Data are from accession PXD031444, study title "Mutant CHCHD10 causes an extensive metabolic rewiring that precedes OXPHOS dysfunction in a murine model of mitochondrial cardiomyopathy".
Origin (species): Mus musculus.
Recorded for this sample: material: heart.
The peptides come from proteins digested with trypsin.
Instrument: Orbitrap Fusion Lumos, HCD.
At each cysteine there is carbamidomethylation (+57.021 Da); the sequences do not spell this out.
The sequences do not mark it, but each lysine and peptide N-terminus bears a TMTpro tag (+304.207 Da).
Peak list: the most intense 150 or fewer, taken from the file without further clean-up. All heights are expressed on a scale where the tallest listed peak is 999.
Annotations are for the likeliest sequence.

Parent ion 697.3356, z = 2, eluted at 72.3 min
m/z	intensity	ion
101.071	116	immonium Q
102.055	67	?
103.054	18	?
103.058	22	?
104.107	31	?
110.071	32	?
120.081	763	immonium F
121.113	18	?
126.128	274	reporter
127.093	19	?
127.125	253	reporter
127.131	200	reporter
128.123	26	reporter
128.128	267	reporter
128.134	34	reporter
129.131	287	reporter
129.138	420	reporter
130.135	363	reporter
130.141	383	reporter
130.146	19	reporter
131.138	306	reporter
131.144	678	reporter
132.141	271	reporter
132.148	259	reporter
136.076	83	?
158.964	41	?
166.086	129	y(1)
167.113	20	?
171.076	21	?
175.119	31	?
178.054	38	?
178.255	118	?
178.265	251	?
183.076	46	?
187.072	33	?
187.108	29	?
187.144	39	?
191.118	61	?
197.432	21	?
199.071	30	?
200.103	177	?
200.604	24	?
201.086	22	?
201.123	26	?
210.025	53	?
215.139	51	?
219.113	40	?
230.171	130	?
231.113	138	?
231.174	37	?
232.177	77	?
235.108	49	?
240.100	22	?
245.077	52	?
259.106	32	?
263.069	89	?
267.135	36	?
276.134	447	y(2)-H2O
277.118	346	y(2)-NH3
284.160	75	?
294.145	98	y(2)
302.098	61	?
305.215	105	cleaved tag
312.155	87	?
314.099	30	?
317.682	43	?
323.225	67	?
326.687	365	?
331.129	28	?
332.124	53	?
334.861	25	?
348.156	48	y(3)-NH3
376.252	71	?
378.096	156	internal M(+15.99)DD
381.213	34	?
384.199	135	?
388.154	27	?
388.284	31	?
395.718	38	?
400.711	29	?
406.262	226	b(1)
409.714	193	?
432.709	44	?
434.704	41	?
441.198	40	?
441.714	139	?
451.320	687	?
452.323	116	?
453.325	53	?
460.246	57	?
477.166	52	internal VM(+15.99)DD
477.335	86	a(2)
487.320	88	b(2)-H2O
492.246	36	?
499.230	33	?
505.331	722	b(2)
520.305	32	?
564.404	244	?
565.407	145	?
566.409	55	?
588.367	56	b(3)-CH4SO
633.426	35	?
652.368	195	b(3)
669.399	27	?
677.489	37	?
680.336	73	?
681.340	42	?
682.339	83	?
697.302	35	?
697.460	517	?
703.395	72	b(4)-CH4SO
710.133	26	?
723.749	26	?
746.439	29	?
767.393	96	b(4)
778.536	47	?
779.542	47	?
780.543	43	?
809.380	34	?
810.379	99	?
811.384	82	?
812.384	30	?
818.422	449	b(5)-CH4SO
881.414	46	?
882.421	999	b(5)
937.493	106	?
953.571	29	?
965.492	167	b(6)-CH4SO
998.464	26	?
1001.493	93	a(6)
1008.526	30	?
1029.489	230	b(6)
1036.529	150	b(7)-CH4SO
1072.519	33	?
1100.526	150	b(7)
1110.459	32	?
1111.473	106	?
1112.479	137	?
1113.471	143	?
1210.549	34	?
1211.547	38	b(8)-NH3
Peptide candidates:
1. TVM(+15.99)DDFAQF, probability 99%
Chemical formula: C56[13C]7H93N11[15N]2O20S; Precursor mass error: +0.7 ppm; Share of listed intensity explained: 58%; Cleavages seen: 8 of 8; Organism: Mus musculus; Neutral mass: 1392.657 Da; Cleavage: one end was not made by the enzyme; Residues the ladder does not order: none